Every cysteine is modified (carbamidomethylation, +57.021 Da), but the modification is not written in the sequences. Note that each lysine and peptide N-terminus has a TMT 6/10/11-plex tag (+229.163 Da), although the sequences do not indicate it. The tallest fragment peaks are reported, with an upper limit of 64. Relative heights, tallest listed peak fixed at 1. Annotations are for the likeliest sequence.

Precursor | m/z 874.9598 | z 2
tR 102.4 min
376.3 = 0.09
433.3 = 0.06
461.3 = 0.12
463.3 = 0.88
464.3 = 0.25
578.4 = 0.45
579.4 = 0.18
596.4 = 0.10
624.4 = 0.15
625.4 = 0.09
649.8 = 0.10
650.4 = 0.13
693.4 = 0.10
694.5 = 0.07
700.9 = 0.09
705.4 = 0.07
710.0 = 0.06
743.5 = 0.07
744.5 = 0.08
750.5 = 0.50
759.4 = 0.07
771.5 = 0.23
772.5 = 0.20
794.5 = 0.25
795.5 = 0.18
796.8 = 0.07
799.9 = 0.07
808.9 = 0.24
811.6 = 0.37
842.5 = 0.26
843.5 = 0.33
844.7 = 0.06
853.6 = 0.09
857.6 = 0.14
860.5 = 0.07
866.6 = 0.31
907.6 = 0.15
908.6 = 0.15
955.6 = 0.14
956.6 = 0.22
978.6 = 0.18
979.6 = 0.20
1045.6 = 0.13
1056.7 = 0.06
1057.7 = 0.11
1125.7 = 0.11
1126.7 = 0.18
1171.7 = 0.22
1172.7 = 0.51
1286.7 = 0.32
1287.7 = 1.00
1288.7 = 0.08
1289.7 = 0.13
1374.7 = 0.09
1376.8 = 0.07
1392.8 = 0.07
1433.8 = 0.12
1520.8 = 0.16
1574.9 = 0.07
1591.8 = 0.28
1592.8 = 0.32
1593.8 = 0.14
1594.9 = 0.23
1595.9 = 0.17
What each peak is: 376.3 -> y1 +K, 463.3 -> y2 +S, 578.4 -> y3 +D, 693.4 -> y4 +D, 794.5 -> y5 +T, 907.6 -> y6 +L, 978.6 -> y7 +A, 1125.7 -> y8 +F, 461.3 -> b3 +SGS, 624.4 -> b4 +Y, 771.5 -> b5 +F, 842.5 -> b6 +A, 955.6 -> b7 +L, 1056.7 -> b8 +T, 1171.7 -> b9 +D, 1286.7 -> b10 +D, 433.3 -> a3, 596.4 -> a4, 743.5 -> a5, 464.3 -> y2 M+1, 579.4 -> y3 M+1
Best hit: SGSYFALTDDSK
Assignment confidence: high, 99%
Calculated mass: 1747.9034 Da
Cleavages seen: 9 of 11
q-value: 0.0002
Neutral mass: 1747.905 Da

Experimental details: The analysed material came from Homo sapiens. Digestion was done with trypsin. Data were collected with CID fragmentation on Orbitrap Fusion Lumos. Low-resolution MS/MS; allow 0.5 m/z on fragment masses.